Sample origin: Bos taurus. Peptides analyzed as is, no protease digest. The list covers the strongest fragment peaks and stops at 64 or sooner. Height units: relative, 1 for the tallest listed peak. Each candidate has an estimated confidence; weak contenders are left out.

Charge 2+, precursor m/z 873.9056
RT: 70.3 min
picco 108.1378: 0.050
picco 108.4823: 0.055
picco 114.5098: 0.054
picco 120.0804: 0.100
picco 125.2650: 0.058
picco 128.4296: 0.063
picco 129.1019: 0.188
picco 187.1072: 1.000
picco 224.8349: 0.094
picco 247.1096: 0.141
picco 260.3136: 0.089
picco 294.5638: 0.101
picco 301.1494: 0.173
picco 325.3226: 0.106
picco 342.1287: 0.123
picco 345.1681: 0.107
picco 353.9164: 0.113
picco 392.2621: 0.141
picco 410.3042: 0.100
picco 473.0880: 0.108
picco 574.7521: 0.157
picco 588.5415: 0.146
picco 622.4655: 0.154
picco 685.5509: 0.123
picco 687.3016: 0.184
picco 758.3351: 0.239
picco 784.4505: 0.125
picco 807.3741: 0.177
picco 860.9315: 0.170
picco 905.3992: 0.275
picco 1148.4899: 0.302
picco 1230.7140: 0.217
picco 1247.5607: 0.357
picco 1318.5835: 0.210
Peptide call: DPEVM[+15.9949]VAFQDVAQNPA
ID confidence: firm
PTMs: oxidation on M5 | Monoisotopic mass: 1745.7931 Da | Error: +2.1 ppm | Matched intensity: 53% | Backbone bonds with an ion: 9 of 15 | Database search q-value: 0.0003 | Species: Bos taurus | Measured neutral mass: 1745.797 Da | Order not fixed by the main ion series: D1-E3, V4-V6, Q9-D10, P15-A16
Ion assignments: 187.1072 is y(2), 301.1494 is y(3), 342.1287 is b(3), 687.3016 is b(6), 758.3351 is b(7), 905.3992 is b(8), 1148.4899 is b(10), 1247.5607 is b(11), 1318.5835 is b(12), 247.1096 is int VM[+15.9949], 120.0804 is imm. F